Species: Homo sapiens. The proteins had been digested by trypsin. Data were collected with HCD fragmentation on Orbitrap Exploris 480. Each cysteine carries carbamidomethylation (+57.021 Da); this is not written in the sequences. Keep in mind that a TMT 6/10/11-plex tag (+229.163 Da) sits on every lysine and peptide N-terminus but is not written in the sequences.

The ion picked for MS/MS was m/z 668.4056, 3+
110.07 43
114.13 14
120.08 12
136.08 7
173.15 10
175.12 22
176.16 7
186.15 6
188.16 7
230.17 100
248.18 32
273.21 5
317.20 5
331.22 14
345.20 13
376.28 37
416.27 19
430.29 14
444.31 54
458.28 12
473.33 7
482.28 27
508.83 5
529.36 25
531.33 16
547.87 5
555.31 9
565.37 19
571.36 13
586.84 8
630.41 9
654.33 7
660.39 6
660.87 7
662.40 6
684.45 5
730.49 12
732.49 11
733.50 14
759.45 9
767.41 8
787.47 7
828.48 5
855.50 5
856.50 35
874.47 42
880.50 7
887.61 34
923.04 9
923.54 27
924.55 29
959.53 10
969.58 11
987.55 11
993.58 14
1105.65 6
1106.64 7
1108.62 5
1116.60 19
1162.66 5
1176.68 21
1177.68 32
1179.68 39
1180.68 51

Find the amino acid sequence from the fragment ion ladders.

Precursor m/z 668.4056, charge 3+, neutral mass 2002.195 Da.

b ions read from the N-terminal end; the starting point is a proton (1.007):
b1 331.22: +330.21 = T with the terminal +229.16
b2 430.29: +99.07 = V
b3 531.33: +101.04 = T
b4 630.41: +99.08 = V
b5 759.45: +129.04 = E
b6 874.47: +115.02 = D
b7 987.55: +113.08 = L/I
b8 1116.60: +129.05 = E
What is left from the last b ion to MH+ less water: 868.59 = a gap of unknown composition

Together the steps give TVTVEDLE(868.59 Da), with each open stretch written as its mass. I and L are not distinguished.

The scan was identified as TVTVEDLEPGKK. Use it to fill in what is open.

- PGK[+229.1629]K[+229.1629]: calculated 868.590, observed 868.59
Total: 2002.192 Da calculated, 2002.195 Da from the precursor.

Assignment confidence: very high
What each peak is:
ion	m/z
tag ion	230.17
b1	331.22
y1	376.28
b2	430.29
y4++	444.31
y5++	508.83
b3	531.33
y6++	565.37
b4	630.41
prec-H2O+++	662.40
b5	759.45
y10++	787.47
y11-NH3++	828.48
b6	874.47
y4	887.61
b7	987.55
b8	1116.60